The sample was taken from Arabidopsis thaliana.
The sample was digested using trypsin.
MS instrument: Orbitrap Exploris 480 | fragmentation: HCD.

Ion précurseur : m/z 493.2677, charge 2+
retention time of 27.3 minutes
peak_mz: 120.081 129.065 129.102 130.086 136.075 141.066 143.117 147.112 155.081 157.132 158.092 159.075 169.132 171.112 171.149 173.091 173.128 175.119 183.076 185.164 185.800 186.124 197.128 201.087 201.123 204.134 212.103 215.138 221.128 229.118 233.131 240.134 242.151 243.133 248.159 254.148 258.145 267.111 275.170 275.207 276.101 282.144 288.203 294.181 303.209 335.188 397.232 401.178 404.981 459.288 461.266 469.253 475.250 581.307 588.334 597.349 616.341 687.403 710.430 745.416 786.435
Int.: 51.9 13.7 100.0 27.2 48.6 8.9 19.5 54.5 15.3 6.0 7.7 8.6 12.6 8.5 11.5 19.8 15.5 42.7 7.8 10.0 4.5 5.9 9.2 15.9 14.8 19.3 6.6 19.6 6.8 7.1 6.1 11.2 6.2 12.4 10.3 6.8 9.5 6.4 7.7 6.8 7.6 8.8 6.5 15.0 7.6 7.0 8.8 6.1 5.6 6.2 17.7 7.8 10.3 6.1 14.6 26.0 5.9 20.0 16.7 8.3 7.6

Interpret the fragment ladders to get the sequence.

From precursor m/z 493.2677 and charge 2+, the neutral mass comes to 984.521 Da.

For the y series, read from the C-terminus and start from water plus a proton (19.018):
y1 147.112: +128.094 = K
y2 303.209: +156.097 = R
y4 597.349: +294.140 = a gap consistent with F + F
y5 710.430: +113.081 = L/I
MH+ - last y ion: 275.10 = a gap, perhaps M(+15.99) + Q

The b ions, taken from the N-terminus, build up from a proton (1.007):
b ion 129.065: +128.058 = a gap, perhaps Q, or A + G
b ion 276.101: +147.036 = M(+15.99)

Putting the steps together: <gap 128.058>M[Oxidation]L<gap 294.140>RK. This is not a full sequence. Any L could be I.

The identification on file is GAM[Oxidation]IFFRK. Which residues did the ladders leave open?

The gap of 128.058 is GA, calculated 128.059.
The gap of 294.140 is FF, calculated 294.137.
Total: 984.522 Da calculated, 984.521 Da from the precursor.

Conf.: confident, 98%
Marked peaks:
m/z 147.112: y1
m/z 303.209: y2
m/z 597.349: y4
m/z 710.430: y5
m/z 129.065: b2
m/z 276.101: b3
m/z 129.102: y1-H2O
m/z 130.086: y1-NH3
m/z 212.103: b3-CH4SO
m/z 461.266: precursor-CH4SO++
m/z 120.081: F immonium